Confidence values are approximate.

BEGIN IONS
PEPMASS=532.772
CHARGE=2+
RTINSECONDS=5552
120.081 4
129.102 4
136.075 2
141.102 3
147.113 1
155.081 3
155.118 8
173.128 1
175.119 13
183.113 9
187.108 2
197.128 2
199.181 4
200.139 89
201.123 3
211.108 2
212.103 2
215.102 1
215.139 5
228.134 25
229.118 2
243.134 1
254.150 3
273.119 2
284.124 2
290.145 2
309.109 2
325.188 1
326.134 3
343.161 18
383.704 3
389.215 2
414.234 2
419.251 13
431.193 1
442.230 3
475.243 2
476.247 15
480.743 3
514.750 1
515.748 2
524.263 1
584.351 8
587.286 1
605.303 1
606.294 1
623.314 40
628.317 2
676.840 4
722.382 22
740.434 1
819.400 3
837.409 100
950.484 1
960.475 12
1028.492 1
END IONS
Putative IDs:
#1 NIDVFSVDR [confident]
Modified residues: none
Calculated monoisotopic mass: 1063.5298 Da
Intensity explained: 76%
Cleavages seen: 7 of 8
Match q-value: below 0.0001
Source protein: ABC transporter, substrate-binding protein, family 3 (CLOSTASPAR_00467, C0CU18)
Species: [Clostridium] asparagiforme
Peak identities: y7 (837.409); a2 (200.139); y5 (623.314); b2 (228.134); y6 (722.382); b3 (343.161); y4 (476.247); y1 (175.119); F immonium (120.081); b3-17 (326.134); int. ID-28 (201.123); b4 (442.230); y7-18 (819.400); b2-17 (211.108); y3 (389.215); y2 (290.145); int. ID (229.118); a4 (414.234); int. SV (187.108); y2-17 (273.119); p-17^2 (524.263); y5-17 (606.294); int. DV (215.102); y5-18 (605.303)

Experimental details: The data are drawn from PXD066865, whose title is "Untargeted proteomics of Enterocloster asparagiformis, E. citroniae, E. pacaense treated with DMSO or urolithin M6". Experimental condition: material: cell lysate; treatment: vehicle (DMSO); time: 4 h. Digestion enzyme: trypsin. Instrument of acquisition: Orbitrap Fusion.